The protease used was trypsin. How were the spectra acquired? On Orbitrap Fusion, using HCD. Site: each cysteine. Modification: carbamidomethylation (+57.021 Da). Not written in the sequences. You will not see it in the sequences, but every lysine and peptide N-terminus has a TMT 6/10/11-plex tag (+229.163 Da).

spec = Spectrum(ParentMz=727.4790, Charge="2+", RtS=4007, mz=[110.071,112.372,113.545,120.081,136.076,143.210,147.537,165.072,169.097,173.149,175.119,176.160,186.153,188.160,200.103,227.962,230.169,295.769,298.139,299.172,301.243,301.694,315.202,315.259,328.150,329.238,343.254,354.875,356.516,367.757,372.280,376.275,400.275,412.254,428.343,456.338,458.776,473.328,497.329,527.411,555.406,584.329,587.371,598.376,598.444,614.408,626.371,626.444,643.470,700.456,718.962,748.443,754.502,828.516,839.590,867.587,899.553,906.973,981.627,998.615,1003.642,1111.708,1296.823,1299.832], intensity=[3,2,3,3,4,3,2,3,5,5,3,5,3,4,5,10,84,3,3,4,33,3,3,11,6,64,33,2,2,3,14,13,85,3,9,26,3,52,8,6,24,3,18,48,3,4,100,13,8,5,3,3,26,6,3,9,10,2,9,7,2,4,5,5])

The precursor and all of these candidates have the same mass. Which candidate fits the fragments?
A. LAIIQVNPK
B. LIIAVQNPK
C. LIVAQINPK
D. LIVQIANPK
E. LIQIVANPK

Selected: C, LIVAQINPK. Counting the matched b and y ions gives 7 for A, 9 for B, 15 for C, 11 for D and 9 for E.

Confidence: firm
Marked peaks: tag ion 230.169 | int. VAQ 299.172 | a(1) 315.259 | b(1) 343.254 | y(1) 376.275 | int. IVAQ 412.254 | a(2) 428.343 | b(2) 456.338 | y(2) 473.328 | a(3) 527.411 | b(3) 555.406 | y(3) 587.371 | a(4) 598.444 | b(4) 626.444 | y(4) 700.456 | p-NH3++ 718.962 | b(5) 754.502 | y(5) 828.516 | a(6) 839.590 | b(6) 867.587 | y(6) 899.553 | b(7) 981.627 | y(7) 998.615 | y(8) 1111.708